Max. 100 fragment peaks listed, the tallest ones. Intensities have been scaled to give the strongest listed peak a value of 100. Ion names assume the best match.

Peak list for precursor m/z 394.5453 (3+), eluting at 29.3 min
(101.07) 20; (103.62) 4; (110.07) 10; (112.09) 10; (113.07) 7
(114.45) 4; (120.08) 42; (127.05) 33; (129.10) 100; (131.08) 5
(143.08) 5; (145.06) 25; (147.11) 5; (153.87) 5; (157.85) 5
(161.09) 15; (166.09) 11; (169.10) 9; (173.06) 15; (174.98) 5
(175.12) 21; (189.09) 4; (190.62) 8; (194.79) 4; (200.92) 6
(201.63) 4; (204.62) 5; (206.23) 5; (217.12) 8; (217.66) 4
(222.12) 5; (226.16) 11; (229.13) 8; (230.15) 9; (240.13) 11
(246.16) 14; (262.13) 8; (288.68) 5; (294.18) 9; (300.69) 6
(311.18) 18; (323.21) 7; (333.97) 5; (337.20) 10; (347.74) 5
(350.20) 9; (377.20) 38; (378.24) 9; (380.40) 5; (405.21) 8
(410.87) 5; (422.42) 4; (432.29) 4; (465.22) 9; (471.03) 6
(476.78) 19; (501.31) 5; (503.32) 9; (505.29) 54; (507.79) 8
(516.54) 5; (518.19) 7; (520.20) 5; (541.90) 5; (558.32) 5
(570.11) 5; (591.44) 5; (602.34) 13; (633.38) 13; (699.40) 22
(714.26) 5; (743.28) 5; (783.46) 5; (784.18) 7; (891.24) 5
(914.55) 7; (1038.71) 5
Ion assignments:
ion	m/z
imm. R-NH3	112.09
a2	145.06
b2	173.06
y1	175.12
y2-NH3	229.13
y2	246.16
GPR internal	311.18
PPK internal	323.21
y9+++	337.20
y6++	350.20
y3	377.20
b5-H2O	465.22
y8++	476.78
y4	505.29
y5	602.34
y6	699.40
Peptide: GDGPRPPKMAR
Est. probability: 99%
Next best: none close
Mods: none
Formula: C49H84N18O14S
Matched intensity: 34%
Bond coverage: 8 of 10
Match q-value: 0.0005
Protein match: ATP-dependent RNA helicase A (DHX9, Q08211)
Position in protein: 1156-1166
Taxon: Homo sapiens
Residues the ladder does not order: G1-D2, P4-R5

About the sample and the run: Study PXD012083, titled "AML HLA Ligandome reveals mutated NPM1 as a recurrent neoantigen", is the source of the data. The biological source of the sample is Homo sapiens. The sample: material: peripheral blood mononuclear cells; clinical group: acute myeloid leukemia; extract: HLA-bound peptides (immunoprecipitation). Digestion protocol: none (no protease). Fragmentation method: HCD.